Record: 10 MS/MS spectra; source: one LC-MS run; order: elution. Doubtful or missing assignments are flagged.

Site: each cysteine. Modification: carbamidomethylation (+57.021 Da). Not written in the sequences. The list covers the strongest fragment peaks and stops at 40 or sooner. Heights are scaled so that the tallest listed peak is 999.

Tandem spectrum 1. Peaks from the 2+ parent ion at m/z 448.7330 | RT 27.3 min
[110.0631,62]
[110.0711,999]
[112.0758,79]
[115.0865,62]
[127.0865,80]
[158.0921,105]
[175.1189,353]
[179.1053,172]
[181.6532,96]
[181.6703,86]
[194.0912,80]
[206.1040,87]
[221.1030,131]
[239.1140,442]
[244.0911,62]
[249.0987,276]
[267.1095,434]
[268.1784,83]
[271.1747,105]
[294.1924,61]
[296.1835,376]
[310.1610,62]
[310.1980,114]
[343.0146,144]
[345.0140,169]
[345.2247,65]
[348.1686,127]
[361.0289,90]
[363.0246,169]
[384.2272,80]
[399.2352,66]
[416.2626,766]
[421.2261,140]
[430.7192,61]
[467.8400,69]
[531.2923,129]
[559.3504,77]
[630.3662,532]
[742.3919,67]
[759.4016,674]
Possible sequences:
1. HEVDAGLR - near certain, 99%
Calculated monoisotopic mass: 895.4512 Da
Share of listed intensity explained: 66%
Protein: DNA polymerase III subunit alpha (dnaE1, P9WNT7)
Marked peaks: {"110.0711": "imm(H)", "158.0921": "y1-17", "175.1189": "y1", "239.1140": "a2", "244.0911": "int(DAG)", "249.0987": "b2-18", "267.1095": "b2", "271.1747": "y2-17", "345.2247": "y3", "348.1686": "b3-18", "399.2352": "y4-17", "416.2626": "y4", "531.2923": "y5", "630.3662": "y6", "759.4016": "y7"}

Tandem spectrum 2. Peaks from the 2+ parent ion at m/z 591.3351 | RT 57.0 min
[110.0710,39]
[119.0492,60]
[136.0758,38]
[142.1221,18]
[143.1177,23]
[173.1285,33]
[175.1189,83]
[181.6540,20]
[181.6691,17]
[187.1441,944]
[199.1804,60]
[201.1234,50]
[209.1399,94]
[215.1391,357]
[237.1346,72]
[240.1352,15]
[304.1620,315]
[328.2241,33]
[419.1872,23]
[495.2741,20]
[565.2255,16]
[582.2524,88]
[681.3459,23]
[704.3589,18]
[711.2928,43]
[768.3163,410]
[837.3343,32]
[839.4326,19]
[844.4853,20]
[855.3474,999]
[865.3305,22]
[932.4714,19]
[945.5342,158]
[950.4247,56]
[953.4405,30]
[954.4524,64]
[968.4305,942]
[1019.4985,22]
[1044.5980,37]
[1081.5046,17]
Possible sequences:
1. HVTVEVALGTR - very likely, 90%
Calculated monoisotopic mass: 1180.6564 Da
Share of listed intensity explained: 10%
Protein: Probable fatty acid synthase Fas (Fatty acid synthetase) (fas, P95029)
Marked peaks: {"110.0710": "imm(H)", "175.1189": "y1", "209.1399": "a2", "237.1346": "b2", "495.2741": "b10-18^2", "844.4853": "y8", "945.5342": "y9", "1044.5980": "y10"}
Probable second peptide in the scan: TLLSGEYDER (2+), giving b2 215.1391, y2 304.1620, b3 328.2241, y3 419.1872, y4 582.2524, y5 711.2928, y6 768.3163, y7 855.3474, y8 968.4305

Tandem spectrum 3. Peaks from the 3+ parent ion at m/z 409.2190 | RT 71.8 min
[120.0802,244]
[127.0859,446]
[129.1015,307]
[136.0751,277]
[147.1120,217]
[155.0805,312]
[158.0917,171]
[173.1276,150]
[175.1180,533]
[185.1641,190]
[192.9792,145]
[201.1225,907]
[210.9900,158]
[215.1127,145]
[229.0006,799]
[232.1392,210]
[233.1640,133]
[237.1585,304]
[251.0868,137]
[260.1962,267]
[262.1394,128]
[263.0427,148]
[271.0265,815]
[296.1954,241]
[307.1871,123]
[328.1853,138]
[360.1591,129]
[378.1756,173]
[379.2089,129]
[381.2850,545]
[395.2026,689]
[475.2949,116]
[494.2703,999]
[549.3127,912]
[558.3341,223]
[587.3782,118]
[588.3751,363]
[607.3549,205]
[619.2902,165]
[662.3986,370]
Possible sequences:
1. MKDMLIVYGR - near certain, 99%
Calculated monoisotopic mass: 1224.6359 Da
Share of listed intensity explained: 29%
Protein: Putative fatty-acid--CoA ligase FadD21 (fadD21, P9WQ49)
Marked peaks: {"136.0751": "imm(Y)", "158.0917": "y1-17", "175.1180": "y1", "215.1127": "y2-17", "232.1392": "y2", "360.1591": "int(DML)", "378.1756": "y3-17", "395.2026": "y3", "494.2703": "y4", "607.3549": "y5", "619.2902": "b5"}

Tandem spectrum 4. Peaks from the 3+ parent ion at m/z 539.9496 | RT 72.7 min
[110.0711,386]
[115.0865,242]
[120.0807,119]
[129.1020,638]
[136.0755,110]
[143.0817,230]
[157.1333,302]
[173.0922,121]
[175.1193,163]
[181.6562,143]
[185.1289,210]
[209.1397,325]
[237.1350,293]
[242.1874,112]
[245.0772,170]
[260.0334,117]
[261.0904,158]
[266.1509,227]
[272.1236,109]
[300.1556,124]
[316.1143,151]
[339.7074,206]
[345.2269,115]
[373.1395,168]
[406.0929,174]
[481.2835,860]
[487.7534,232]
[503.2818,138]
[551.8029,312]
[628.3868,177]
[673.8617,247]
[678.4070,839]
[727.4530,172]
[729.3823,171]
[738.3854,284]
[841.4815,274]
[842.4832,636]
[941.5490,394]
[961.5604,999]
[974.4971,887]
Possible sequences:
1. AAEMLKPCTLELGGK - very likely, 90%
Calculated monoisotopic mass: 1616.8266 Da
Share of listed intensity explained: 30%
Protein: Probable aldehyde dehydrogenase (Rv0223c, I6X8S7)
Marked peaks: {"115.0865": "a2", "129.1020": "y1-18", "143.0817": "b2", "272.1236": "b3", "487.7534": "y9^2", "503.2818": "y5", "551.8029": "y10^2", "673.8617": "y12^2", "729.3823": "y13-18^2", "738.3854": "y13^2", "974.4971": "y9"}
Probable second peptide in the scan: LADEAGVPSVPHVIGR (3+), giving y1 175.1193, b2 185.1289, b3 300.1556, y3 345.2269, y6 678.4070, y9 961.5604

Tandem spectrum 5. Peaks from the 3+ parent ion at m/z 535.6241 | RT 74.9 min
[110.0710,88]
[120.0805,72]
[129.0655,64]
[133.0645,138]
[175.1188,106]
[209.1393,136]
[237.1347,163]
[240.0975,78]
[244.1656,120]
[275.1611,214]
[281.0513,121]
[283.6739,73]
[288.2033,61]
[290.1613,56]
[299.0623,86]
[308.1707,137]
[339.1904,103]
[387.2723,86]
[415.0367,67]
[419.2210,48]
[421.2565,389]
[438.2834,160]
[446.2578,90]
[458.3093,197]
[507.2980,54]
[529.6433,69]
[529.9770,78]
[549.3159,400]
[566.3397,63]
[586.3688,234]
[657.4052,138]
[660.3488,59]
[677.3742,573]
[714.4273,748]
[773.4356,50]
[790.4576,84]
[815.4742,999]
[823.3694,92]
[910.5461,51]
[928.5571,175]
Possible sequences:
1. QQLADLVPAHM(ox)IPR - toss-up, 60%
2. another sequence or form - toss-up, 40%
Marked peaks: {"110.0710": "imm(H)", "175.1188": "y1", "240.0975": "b2-17", "419.2210": "y7^2"}
Probable second peptide in the scan: HVALQQLTGAQAVIR (3+), giving b2 237.1347, y2 288.2033, b3 308.1707, y3 387.2723, b4 421.2565, y4 458.3093, b5 549.3159, y5 586.3688, y6 657.4052, b6 677.3742, y7 714.4273, b7 790.4576, y8 815.4742, y9 928.5571

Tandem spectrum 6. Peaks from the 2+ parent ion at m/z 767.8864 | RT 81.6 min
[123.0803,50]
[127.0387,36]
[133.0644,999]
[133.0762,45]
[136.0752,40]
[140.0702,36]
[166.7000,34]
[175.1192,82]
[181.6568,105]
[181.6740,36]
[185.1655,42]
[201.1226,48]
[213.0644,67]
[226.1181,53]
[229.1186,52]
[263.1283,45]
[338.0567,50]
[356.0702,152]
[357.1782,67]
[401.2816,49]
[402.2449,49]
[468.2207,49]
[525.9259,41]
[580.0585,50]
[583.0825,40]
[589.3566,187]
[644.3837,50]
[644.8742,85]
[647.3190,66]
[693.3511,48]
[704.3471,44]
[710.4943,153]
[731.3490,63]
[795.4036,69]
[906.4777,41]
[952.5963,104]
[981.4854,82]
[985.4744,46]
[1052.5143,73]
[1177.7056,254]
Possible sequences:
1. IGPSQAWYTENLR - very likely, 90%
Calculated monoisotopic mass: 1533.7576 Da
Share of listed intensity explained: 11%
Protein: Probable arabinosyltransferase B (embB, P9WNL7)
Marked peaks: {"136.0752": "imm(Y)", "175.1192": "y1", "402.2449": "y3", "795.4036": "y6", "981.4854": "y7", "1052.5143": "y8"}
Probable second peptide in the scan: VEQPQNQPVLLLR (2+), giving b2 229.1186, b3 357.1782, y6 710.4943, y8 952.5963, y10 1177.7056

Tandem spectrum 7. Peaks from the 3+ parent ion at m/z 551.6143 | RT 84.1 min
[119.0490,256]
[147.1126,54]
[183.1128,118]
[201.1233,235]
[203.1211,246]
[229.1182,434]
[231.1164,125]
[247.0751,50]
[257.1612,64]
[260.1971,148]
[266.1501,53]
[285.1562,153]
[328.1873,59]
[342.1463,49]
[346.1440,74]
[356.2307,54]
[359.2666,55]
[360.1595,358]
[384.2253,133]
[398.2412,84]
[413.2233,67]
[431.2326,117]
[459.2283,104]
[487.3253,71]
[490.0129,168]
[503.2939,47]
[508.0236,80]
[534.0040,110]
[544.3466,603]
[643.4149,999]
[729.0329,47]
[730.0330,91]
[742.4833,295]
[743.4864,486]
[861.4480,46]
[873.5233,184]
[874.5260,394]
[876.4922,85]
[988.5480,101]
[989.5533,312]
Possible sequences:
1. AEGITM(ox)SAPYLSQLR - toss-up, 60%
2. another sequence or form - toss-up, 40%
Marked peaks: {"503.2939": "y4", "876.4922": "y7"}
Probable second peptide in the scan: LDMVVGGAVLK (2+), giving y1 147.1126, b2 229.1182, y2 260.1971, y3 359.2666, b3 360.1595, b4 459.2283, y5 487.3253, y6 544.3466, y7 643.4149, y8 742.4833, y9 873.5233, y10 988.5480

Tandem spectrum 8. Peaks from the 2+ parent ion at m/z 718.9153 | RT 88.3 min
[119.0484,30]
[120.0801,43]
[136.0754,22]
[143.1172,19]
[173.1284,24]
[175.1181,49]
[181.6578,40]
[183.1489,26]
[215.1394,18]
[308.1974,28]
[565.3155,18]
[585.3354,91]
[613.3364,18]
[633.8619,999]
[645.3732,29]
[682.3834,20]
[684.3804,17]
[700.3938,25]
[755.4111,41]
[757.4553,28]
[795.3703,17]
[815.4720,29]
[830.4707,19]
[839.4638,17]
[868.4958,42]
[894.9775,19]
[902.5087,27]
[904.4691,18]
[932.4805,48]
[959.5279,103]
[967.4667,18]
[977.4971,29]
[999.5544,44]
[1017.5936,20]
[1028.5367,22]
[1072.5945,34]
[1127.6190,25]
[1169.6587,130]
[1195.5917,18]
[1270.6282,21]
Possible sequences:
1. GLPPIGSGLAAGTGIR - near certain, 99%
Calculated monoisotopic mass: 1435.8147 Da
Share of listed intensity explained: 67%
Protein: Possible alanine rich transferase (Rv2739c, O33282)
Marked peaks: {"143.1172": "a2", "175.1181": "y1", "308.1974": "int(LPP)", "585.3354": "y13^2", "633.8619": "y14^2", "645.3732": "y7", "815.4720": "y9", "902.5087": "y10", "959.5279": "y11", "1072.5945": "y12", "1169.6587": "y13"}
Probable second peptide in the scan: RGSGVGVAALCGAGGQGDALILR (3+), giving b8 684.3804, b9 755.4111, y7 757.4553, b10 868.4958, y10 999.5544, b11 1028.5367, y12 1127.6190, b15 1270.6282

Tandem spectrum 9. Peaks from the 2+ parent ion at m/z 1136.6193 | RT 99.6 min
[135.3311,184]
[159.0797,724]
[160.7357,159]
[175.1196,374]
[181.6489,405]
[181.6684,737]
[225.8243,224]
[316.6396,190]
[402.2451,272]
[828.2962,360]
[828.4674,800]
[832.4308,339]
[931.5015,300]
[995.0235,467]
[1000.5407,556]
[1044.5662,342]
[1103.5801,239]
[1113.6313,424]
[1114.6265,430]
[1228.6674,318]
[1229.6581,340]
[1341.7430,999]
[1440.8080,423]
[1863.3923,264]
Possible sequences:
1. IAVGPDAAHVLDITAPISENIR - very likely, 90%
Calculated monoisotopic mass: 2271.2223 Da
Share of listed intensity explained: 58%
Protein: Fructose-1,6-bisphosphatase class 2 (glpX, P9WN21)
Marked peaks: {"175.1196": "y1", "402.2451": "y3", "828.4674": "y7", "832.4308": "b9", "931.5015": "b10", "995.0235": "y19^2", "1000.5407": "y9", "1113.6313": "y10", "1114.6265": "y10 iso1", "1228.6674": "y11", "1341.7430": "y12", "1440.8080": "y13"}

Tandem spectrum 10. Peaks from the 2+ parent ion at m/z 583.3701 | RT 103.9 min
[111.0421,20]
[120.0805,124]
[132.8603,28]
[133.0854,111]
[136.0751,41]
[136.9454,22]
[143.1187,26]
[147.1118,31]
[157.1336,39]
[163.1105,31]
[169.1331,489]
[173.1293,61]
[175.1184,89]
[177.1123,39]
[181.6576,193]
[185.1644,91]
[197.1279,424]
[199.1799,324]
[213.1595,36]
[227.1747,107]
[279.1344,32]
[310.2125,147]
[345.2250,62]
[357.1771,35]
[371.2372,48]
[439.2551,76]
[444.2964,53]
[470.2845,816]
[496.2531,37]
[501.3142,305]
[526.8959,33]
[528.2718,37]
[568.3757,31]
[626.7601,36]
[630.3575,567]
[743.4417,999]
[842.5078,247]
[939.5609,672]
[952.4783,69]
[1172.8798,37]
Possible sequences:
1. LLPVIEGVLGR - near certain, 99%
Calculated monoisotopic mass: 1164.7230 Da
Share of listed intensity explained: 83%
Protein: Uncharacterized protein Rv3633 (Rv3633, P9WI89)
Marked peaks: {"169.1331": "int(PV-28)", "175.1184": "y1", "185.1644": "int(VI-28)", "197.1279": "int(PV)", "199.1799": "a2", "213.1595": "int(VI)", "227.1747": "b2", "310.2125": "int(LPV)", "345.2250": "y3", "439.2551": "int(PVIE)", "444.2964": "y4", "470.2845": "y9^2", "501.3142": "y5", "630.3575": "y6", "743.4417": "y7", "842.5078": "y8", "939.5609": "y9"}

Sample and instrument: The analysed material came from Mycobacterium tuberculosis H37Rv. The proteins had been digested by trypsin. The spectra were recorded on Orbitrap Eclipse.